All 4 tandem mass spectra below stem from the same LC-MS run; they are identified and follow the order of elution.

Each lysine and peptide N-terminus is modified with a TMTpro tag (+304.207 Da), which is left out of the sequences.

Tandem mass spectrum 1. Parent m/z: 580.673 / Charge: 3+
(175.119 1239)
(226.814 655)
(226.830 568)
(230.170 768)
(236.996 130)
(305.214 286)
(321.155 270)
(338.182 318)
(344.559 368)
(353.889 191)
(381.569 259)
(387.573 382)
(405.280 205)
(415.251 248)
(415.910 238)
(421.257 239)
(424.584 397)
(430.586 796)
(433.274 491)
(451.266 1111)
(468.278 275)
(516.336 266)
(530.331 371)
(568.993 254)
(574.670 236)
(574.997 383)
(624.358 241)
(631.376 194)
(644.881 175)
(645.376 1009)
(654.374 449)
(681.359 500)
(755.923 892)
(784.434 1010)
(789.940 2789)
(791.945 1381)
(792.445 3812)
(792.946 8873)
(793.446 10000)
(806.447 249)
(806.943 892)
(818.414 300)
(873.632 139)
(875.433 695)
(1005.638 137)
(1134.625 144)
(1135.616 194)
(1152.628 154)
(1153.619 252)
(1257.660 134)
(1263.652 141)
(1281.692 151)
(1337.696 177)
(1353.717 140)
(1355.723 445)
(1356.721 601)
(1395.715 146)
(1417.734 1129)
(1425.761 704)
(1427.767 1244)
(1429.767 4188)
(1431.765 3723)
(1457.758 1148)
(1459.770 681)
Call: QKGHTELYR
Conf.: 90%
Could also be: none
Elemental formula: C65[13C]14H128N18[15N]4O21
Intensity explained: 13%
Observed mass: 1738.997 Da
Explained peaks: y1 175.119, cleaved tag 305.214, y2-NH3 321.155, y2 338.182, a1 405.280, b1 433.274, y3 451.266, b4++ 530.331, precursor-H2O+++ 574.670, precursor-NH3+++ 574.997, b6++ 645.376, y8++ 654.374, y5 681.359, y6 818.414, y7 875.433

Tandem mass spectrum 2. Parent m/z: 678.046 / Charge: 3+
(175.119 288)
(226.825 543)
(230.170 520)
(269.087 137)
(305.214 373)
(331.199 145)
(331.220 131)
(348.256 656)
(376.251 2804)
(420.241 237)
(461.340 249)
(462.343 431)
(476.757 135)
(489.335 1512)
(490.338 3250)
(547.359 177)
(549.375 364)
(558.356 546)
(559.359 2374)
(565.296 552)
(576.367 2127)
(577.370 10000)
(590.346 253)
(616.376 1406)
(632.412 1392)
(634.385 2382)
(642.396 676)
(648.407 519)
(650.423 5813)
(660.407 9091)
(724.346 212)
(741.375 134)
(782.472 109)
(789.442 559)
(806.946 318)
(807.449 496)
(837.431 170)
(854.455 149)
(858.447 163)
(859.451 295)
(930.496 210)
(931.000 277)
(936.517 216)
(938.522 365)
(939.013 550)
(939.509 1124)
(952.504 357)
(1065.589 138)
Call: DIGAQYIIIGHSERR
Conf.: 90%
Could also be: none
Elemental formula: C83[13C]7H147N25[15N]2O26
Intensity explained: 7%
Observed mass: 2031.116 Da
Explained peaks: y1 175.119, cleaved tag 305.214, y2 331.220, b1 420.241, b3 590.346, y6-NH3 724.346, y6 741.375, b5 789.442, y14++ 806.946, y14++ isotope 807.449, y7-NH3 837.431, y7 854.455, b6 952.504, b7 1065.589

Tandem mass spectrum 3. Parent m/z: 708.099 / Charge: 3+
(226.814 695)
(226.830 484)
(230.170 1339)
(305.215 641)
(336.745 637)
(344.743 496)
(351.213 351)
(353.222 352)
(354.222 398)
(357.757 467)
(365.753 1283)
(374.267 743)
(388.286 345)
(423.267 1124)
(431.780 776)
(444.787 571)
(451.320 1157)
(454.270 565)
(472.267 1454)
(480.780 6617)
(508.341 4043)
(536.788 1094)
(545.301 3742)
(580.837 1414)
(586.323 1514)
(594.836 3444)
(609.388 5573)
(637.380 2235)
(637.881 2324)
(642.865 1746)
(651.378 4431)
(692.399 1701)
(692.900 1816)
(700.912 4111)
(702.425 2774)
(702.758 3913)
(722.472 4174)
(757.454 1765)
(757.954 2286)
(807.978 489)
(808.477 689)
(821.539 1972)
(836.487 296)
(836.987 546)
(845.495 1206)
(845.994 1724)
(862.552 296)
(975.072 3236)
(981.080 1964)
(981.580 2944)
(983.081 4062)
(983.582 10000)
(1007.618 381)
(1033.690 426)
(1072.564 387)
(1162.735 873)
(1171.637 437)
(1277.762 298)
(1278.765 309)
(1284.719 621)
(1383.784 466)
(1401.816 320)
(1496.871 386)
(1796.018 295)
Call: IRRDDEVIVLTGK
Conf.: 99%
Could also be: none
Elemental formula: C81[13C]14H166N22[15N]4O27
Intensity explained: 63%
Observed mass: 2121.275 Da
Explained peaks: cleaved tag 305.215, y4-NH3++ 353.222, b3++ 365.753, b4++ 423.267, y1 451.320, b5-NH3++ 472.267, b5++ 480.780, y2 508.341, b6-NH3++ 536.788, b6++ 545.301, b7-NH3++ 586.323, b7++ 594.836, y3 609.388, b8-NH3++ 642.865, b8++ 651.378, b9-NH3++ 692.399, b9-NH3++ isotope 692.900, b9++ 700.912, precursor-NH3+++ 702.425, precursor-NH3+++ isotope 702.758, y4 722.472, b10++ 757.454, b10++ isotope 757.954, b11++ 807.978, b11++ isotope 808.477, y5 821.539, b12++ 836.487, b12++ isotope 836.987, y7 1033.690, b6-NH3 1072.564, y8 1162.735, b7-NH3 1171.637, y9 1277.762, y9 isotope 1278.765, b8-NH3 1284.719, b9-NH3 1383.784, b10-NH3 1496.871

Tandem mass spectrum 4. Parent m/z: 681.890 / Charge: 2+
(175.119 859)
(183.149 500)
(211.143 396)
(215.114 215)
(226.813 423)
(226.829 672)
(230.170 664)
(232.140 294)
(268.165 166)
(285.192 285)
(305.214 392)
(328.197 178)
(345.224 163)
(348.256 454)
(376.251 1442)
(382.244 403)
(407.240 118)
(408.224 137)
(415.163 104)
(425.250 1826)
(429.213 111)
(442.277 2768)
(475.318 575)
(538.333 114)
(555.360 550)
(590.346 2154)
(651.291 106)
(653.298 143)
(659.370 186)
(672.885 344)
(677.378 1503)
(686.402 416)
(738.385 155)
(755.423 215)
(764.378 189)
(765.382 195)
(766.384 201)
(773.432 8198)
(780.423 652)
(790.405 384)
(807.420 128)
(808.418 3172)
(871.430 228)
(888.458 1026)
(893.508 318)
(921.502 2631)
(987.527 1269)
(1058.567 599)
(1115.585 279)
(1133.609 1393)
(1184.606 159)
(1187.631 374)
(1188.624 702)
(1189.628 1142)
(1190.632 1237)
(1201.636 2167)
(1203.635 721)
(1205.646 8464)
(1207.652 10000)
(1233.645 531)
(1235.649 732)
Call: AVDSMIPIGR
Conf.: 99%
Could also be: none
Elemental formula: C53[13C]7H104N14[15N]2O17S
Intensity explained: 51%
Observed mass: 1361.765 Da
Explained peaks: y1 175.119, internal-IP-CO 183.149, internal-IP 211.143, y2-NH3 215.114, y2 232.140, internal-PIG 268.165, cleaved tag 305.214, y3-NH3 328.197, y3 345.224, a1 348.256, b1 376.251, y4-NH3 425.250, internal-SMIP 429.213, y4 442.277, b2 475.318, y5-NH3 538.333, y5 555.360, b3 590.346, b4-H2O 659.370, precursor-H2O++ 672.885, b4 677.378, y6 686.402, y7-H2O 755.423, y7 773.432, a5 780.423, b5-H2O 790.405, b5 808.418, y8-NH3 871.430, y8 888.458, a6 893.508, b6 921.502, y9 987.527

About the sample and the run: Proteins were cut into peptides with trypsin. MS/MS acquired on Orbitrap Fusion Lumos.